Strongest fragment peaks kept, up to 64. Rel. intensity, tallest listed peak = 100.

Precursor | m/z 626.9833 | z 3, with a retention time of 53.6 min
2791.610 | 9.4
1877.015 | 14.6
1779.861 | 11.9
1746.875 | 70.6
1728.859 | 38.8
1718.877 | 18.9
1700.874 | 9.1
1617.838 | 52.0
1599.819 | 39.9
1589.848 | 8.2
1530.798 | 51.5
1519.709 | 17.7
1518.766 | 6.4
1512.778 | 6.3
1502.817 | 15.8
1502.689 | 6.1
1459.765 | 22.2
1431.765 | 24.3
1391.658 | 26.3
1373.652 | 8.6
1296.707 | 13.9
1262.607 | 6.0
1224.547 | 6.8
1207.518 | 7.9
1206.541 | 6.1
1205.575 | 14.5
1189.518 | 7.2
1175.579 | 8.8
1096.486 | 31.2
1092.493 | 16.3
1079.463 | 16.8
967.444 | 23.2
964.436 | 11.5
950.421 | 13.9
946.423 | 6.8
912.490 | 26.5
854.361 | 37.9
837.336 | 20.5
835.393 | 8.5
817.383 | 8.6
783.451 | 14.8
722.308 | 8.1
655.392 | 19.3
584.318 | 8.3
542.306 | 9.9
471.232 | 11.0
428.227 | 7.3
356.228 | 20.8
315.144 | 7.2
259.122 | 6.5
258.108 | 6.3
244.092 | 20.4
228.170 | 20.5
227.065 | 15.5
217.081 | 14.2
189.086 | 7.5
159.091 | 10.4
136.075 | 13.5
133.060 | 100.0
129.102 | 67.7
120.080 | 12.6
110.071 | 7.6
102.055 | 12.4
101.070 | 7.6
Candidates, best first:
  VKQWLQEIDRYASEN 0.99
Molecular formula: C83H127N23O27
Monoisotopic mass: 1877.9272 Da
Precursor error: +0.5 ppm
Explained intensity: 73%
Bond coverage: 13 of 14
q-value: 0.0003
Order not shown by the fragments: D9-R10
Peak identities:
m/z 101.07: immonium Q
m/z 102.06: immonium E
m/z 133.06: y(1)
m/z 136.08: immonium Y
m/z 159.09: immonium W
m/z 189.09: internal SE-CO
m/z 217.08: internal SE
m/z 228.17: b(2)
m/z 244.09: y(2)-H2O
m/z 258.11: internal QE
m/z 315.14: internal QW
m/z 356.23: b(3)
m/z 428.23: internal QWL
m/z 542.31: b(4)
m/z 655.39: b(5)
m/z 722.31: y(6)-NH3
m/z 783.45: b(6)
m/z 817.38: y(13)-H2O²⁺
m/z 837.34: y(7)-NH3
m/z 854.36: y(7)
m/z 912.49: b(7)
m/z 950.42: y(8)-NH3
m/z 967.44: y(8)
m/z 1079.46: y(9)-NH3
m/z 1096.49: y(9)
m/z 1206.54: y(10)-H2O
m/z 1207.52: y(10)-NH3
m/z 1224.55: y(10)
m/z 1296.71: b(10)
m/z 1431.77: a(11)
m/z 1459.77: b(11)
m/z 1512.78: b(12)-H2O
m/z 1530.80: b(12)
m/z 1589.85: a(13)
m/z 1599.82: b(13)-H2O
m/z 1617.84: b(13)
m/z 1718.88: a(14)
m/z 1728.86: b(14)-H2O
m/z 1746.88: b(14)
m/z 1779.86: y(14)

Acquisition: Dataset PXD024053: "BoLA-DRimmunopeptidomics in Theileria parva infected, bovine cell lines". The origin of the sample is Bos taurus. The spectra come from peptides that were not subjected to protease digestion.